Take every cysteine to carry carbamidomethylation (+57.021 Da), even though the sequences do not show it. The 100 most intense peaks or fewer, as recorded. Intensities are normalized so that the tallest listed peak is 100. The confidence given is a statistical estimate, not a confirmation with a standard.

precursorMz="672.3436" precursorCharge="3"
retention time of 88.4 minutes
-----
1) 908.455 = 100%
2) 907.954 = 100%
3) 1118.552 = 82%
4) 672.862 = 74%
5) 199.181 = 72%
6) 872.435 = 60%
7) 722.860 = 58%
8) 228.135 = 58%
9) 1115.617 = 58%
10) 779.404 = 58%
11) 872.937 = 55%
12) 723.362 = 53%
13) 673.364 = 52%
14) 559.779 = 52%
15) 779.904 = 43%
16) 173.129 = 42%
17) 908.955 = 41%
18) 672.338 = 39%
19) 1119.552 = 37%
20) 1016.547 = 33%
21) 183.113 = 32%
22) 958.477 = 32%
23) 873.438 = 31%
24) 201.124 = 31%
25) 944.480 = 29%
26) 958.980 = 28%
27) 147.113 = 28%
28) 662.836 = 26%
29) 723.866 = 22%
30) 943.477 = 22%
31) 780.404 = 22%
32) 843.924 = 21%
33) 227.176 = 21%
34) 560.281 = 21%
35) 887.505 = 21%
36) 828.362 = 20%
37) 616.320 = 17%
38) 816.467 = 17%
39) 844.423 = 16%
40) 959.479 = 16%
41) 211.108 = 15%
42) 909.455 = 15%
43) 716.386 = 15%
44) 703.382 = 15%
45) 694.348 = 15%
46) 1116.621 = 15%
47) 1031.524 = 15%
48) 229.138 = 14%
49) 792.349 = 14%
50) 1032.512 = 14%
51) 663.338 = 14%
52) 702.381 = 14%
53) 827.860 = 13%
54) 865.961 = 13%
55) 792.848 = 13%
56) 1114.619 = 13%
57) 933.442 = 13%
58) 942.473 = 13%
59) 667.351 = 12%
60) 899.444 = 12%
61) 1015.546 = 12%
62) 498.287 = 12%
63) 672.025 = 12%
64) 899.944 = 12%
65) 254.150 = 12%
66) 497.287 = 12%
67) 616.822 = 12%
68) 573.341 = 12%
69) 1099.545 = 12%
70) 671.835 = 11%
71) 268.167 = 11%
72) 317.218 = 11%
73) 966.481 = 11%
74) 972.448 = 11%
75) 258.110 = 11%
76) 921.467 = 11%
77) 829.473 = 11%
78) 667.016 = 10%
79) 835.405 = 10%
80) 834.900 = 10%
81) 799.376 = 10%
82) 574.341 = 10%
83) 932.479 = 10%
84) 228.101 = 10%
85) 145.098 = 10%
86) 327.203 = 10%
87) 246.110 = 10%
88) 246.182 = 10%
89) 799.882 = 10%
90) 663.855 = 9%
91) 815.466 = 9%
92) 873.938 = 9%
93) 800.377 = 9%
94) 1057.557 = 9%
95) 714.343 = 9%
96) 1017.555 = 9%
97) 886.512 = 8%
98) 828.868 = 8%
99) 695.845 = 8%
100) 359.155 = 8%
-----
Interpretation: VTAGELGGNHLAFRCDVAK
Est. probability: 99%
Other candidates: -
Modified residues: only the fixed ones | Chemical formula: C86H139N27O27S | Calculated mass: 2014.0054 Da | Error: +1.7 ppm | Explained intensity: 48% | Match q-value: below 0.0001 | Protein match: 3-oxoacyl-[acyl-carrier-protein] reductase (Cbr4, Q91VT4) | Organism: Mus musculus | Neutral mass: 2014.009 Da | Residues whose order the peaks leave open: G8-L11, A12-D16
What each peak is: 147.113 y1 | 317.218 y3 | 966.481 y8 | 694.348 y12++ | 722.860 y13++ | 779.404 y14++ | 843.924 y15++ | 872.435 y16++ | 907.954 y17++ | 958.477 y18++ | 201.124 b2 | 899.444 b17++ | 714.343 y13-NH3++ | 183.113 b2-H2O | 254.150 b3-H2O | 1031.524 b11-H2O | 1032.512 b11-NH3 | 173.129 a2 | 228.135 LGG internal | 258.110 AGE internal | 359.155 TAGE internal | 229.138 LGG internal isotope | 723.362 y13++ isotope | 723.866 y13++ 2nd isotope | 779.904 y14++ isotope | 780.404 y14++ 2nd isotope | 844.423 y15++ isotope | 872.937 y16++ isotope | 873.438 y16++ 2nd isotope | 873.938 y16++ 3rd isotope | 899.944 b17++ isotope | 908.455 y17++ isotope | 908.955 y17++ 2nd isotope | 909.455 y17++ 3rd isotope | 958.980 y18++ isotope | 959.479 y18++ 2nd isotope

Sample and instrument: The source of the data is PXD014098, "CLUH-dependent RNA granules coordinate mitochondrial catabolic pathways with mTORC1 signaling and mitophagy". The origin of the sample is Mus musculus. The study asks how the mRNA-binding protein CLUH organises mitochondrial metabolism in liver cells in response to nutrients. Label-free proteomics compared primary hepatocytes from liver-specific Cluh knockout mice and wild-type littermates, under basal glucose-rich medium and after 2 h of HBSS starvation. Recorded for this sample: material: primary hepatocytes; genotype: liver-specific Cluh knockout. The digestion used trypsin. Fragmentation was carried out by HCD, with Q Exactive as the instrument.